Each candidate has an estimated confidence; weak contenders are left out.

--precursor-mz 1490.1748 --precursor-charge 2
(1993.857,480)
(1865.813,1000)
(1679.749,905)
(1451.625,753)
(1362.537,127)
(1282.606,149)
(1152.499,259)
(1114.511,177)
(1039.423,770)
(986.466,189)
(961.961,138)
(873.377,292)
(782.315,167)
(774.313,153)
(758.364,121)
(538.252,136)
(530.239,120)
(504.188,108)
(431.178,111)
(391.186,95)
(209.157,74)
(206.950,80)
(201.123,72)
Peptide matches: {"VEDSIEEAIQWLDGNQLGEADEFEDK": "90%"}
PTMs: none; Formula: C128H191N31O51; Mass error: +1.5 ppm; Intensity explained: 86%; Backbone bonds with an ion: 11 of 25; Protein: Heat shock 70 kDa protein 2 (HSP70-2, P22954); Taxon: Arabidopsis thaliana
Peak labels:
* 201.123 = a2
* 391.186 = y3
* 431.178 = b4
* 538.252 = y4
* 782.315 = y6
* 873.377 = b8
* 986.466 = b9
* 1039.423 = y9
* 1114.511 = b10
* 1152.499 = y10
* 1282.606 = b11-H2O
* 1451.625 = y13
* 1679.749 = y15
* 1865.813 = y16
* 1993.857 = y17

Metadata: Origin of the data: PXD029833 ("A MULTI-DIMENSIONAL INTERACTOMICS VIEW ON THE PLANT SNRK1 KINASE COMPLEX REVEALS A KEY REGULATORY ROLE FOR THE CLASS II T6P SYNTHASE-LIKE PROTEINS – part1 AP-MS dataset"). Species of origin: Arabidopsis thaliana. Digestion was done with trypsin.